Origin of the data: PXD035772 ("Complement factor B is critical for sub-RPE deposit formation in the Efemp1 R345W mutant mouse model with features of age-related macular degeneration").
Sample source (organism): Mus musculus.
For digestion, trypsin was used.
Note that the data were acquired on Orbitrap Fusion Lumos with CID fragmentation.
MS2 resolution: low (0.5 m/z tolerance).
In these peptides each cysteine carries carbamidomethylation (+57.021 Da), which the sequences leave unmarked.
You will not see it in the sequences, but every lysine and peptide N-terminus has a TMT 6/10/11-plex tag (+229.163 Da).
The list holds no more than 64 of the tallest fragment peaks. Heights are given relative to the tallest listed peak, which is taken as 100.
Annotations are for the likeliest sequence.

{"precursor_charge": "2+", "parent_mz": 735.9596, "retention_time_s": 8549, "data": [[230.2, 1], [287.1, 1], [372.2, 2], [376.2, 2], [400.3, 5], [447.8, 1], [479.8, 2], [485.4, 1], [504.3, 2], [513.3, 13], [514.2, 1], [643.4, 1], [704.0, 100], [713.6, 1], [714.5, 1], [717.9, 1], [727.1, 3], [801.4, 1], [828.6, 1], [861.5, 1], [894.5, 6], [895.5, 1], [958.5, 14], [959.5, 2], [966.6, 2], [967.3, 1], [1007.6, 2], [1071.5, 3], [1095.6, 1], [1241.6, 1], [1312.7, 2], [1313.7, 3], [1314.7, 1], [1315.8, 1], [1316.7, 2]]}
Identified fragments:
376.2,y1 +K
504.3,y2 +Q
958.5,y6
1071.5,y7 +L
400.3,b2 +GI
513.3,b3 +L
1095.6,b8
372.2,a2
727.1,p-H2O++
514.2,b3 iso1
959.5,y6 iso1
Assignment: GILPPLM(+15.99)QK 0.99
Calculated monoisotopic mass: 1469.9046 Da
Matched intensity: 26%
Bond coverage: 4 of 8
Order not fixed by the main ion series: G1-I2, P4-M7